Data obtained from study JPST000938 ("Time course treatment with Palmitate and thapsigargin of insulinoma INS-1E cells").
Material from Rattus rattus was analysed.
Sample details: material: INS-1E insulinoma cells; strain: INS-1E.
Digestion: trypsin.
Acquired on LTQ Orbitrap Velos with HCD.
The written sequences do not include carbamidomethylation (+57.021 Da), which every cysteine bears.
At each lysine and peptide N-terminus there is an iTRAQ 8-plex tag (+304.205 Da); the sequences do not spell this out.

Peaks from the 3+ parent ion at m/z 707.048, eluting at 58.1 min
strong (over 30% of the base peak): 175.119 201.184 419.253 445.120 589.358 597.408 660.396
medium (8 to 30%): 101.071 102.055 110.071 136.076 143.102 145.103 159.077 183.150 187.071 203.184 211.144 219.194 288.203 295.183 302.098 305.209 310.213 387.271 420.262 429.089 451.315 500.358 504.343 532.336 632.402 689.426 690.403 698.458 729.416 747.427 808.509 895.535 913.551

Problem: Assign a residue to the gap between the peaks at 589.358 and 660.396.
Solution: The two peaks differ by 71.038; this matches alanine (A), residue mass 71.037.

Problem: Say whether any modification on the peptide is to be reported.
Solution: The answer is no.

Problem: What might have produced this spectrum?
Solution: {"NLGASSGEDASQTPLVLR": 0.99}

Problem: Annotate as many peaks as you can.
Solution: 101.071 (Imm-Q) | 102.055 (Imm-E) | 159.077 (AS internal) | 175.119 (y1) | 183.150 (PL-CO internal) | 187.071 (GE internal) | 211.144 (PL internal) | 288.203 (y2) | 302.098 (GED internal) | 305.209 (whole tag) | 310.213 (PLV internal) | 387.271 (y3) | 419.253 (b1) | 420.262 (b1+i) | 500.358 (y4) | 504.343 (a2) | 532.336 (b2) | 589.358 (b3) | 597.408 (y5) | 632.402 (a4) | 660.396 (b4) | 698.458 (y6) | 729.416 (b5-H2O) | 747.427 (b5) | 808.509 (y7-H2O) | 895.535 (y8-H2O) | 913.551 (y8)

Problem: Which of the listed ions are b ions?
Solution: b1, b2, b3, b4 and b5.

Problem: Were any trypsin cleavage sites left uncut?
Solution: None.